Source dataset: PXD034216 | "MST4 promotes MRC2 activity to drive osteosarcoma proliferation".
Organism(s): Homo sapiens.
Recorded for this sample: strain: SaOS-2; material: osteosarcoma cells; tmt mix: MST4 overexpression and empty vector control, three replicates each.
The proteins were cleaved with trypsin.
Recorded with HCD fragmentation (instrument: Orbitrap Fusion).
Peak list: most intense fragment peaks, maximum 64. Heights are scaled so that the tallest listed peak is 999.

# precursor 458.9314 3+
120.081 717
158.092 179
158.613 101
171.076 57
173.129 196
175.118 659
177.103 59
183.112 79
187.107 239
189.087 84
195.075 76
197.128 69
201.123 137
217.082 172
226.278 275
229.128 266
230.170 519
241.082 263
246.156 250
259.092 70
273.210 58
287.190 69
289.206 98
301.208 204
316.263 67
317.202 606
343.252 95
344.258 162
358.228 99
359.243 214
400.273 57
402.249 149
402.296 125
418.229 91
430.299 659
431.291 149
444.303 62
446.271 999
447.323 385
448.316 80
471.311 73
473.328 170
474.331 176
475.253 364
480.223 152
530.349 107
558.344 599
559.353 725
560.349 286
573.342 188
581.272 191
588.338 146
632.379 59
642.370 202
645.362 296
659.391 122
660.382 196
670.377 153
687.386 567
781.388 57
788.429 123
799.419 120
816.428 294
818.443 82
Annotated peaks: 446.271 y4, 559.353 y5, 175.118 y1, 317.202 b1, 558.344 b3, 687.386 b4, 230.170 cleaved tag, 816.428 b5, 229.128 y2-NH3, 241.082 internal-EE-H2O, 246.156 y2, 359.243 y3, 173.129 internal-LS-CO, 158.092 y1-NH3, 201.123 internal-LS, 788.429 a5, 659.391 a4, 530.349 a3, 289.206 a1, 183.112 internal-LS-H2O, 259.092 internal-EE
Candidate: (tmt)-SLQEELSLAR
Probability correct: 0.99
Modified residues: a TMT 6/10/11-plex tag on the N-terminus
Formula: C56[13C]4H104N15[15N]O20
Precursor error: +0.5 ppm
Share of listed intensity explained: 49%
Bond coverage: 8 of 9
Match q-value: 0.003
From protein: Golgin subfamily B member 1 (GOLGB1, Q14789)
Residues: 1501-1510
Neutral mass: 1373.772 Da
Residues the ladder does not order: L2-Q3